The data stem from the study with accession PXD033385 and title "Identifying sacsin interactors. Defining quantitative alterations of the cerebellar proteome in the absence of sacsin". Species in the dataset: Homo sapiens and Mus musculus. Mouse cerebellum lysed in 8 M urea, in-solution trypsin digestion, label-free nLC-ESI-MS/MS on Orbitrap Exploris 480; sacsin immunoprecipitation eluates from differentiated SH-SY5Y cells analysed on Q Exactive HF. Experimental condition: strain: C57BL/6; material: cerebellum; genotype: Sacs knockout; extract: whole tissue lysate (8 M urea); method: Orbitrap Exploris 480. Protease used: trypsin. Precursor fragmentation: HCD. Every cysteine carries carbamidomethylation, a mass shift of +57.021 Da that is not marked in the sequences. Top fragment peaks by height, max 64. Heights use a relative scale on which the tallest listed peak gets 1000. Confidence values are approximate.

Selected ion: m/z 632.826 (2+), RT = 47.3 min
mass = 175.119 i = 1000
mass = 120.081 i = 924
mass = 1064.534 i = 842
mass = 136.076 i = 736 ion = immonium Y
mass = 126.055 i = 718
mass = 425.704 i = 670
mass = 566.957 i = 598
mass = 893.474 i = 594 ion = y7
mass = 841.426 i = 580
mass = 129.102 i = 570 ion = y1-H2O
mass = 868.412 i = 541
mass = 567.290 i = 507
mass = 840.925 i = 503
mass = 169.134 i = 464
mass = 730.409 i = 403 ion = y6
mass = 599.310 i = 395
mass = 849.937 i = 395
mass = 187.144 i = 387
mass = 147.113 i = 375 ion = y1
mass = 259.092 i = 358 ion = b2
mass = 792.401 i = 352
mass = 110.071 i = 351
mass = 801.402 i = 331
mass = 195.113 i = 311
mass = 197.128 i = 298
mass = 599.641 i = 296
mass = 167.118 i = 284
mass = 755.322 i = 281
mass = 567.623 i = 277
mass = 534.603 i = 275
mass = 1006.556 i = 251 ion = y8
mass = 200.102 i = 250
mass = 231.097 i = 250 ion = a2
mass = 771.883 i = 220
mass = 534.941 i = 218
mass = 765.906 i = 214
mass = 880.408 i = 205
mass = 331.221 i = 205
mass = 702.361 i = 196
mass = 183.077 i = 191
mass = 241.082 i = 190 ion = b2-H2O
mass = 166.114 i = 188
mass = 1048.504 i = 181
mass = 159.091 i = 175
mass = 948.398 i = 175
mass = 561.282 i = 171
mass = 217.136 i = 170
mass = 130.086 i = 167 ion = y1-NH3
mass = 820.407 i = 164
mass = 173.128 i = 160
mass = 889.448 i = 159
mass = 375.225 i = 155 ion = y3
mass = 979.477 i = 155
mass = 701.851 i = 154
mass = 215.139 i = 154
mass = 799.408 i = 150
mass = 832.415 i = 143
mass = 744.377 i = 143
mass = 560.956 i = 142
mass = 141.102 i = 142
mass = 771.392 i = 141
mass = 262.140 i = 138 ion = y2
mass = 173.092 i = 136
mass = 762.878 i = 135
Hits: {"EEIYNQLLDK": 0.99}
Modified residues: none; From protein: Microtubule-actin cross-linking factor 1, isoforms 6/7 (Macf1, Q69ZZ9); Neutral mass: 1263.637 Da; Residues whose order the peaks leave open: N5-L7